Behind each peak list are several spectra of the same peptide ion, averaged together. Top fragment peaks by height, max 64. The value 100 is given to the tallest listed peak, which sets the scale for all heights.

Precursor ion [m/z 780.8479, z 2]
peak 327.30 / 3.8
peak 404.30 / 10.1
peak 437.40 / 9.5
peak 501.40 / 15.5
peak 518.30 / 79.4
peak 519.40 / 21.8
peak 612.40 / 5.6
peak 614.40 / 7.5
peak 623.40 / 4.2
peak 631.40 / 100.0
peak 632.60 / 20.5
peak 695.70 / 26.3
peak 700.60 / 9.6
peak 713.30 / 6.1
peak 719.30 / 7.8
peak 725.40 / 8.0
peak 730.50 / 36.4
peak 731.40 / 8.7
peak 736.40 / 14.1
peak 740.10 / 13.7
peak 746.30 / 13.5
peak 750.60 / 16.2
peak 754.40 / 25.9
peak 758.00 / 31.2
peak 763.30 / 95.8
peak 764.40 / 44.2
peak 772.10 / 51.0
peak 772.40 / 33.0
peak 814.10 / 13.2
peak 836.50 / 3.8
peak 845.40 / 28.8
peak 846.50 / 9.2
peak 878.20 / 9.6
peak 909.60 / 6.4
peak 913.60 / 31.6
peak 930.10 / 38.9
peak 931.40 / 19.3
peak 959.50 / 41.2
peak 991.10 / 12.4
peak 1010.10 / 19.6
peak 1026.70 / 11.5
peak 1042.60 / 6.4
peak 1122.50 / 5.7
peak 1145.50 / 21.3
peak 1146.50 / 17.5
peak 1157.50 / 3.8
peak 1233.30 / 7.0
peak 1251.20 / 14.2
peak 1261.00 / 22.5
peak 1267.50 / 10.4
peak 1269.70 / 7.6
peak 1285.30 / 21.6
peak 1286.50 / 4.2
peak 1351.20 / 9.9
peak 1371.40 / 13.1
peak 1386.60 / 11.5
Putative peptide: GNEDGENDVLNQTR [99%]
Monoisotopic mass: 1559.6812 Da | Explained intensity: 48% | Bonds covered: 10 of 13 | Taxon: Schizosaccharomyces pombe
Peak annotations: y5 = 631.40; y4 = 518.30; p-H2O^2+ = 772.10; y8 = 959.50; y6 = 730.50; y7 = 845.40; y12^2+ = 695.70; y4 isotope = 519.40; b12 = 1285.30; y10 = 1145.50; y5 isotope = 632.60; y10 isotope = 1146.50; y4-NH3 = 501.40; b13 = 1386.60; b12-H2O = 1267.50; y3 = 404.30; y7 isotope = 846.50; y6 isotope = 731.40; y5-NH3 = 614.40; y6-NH3 = 713.30; b12 isotope = 1286.50; b11 = 1157.50

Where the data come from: The specimen is from Schizosaccharomyces pombe. Note that fragmentation was by CID. Fragment masses are of low resolution, good to about 0.5 m/z.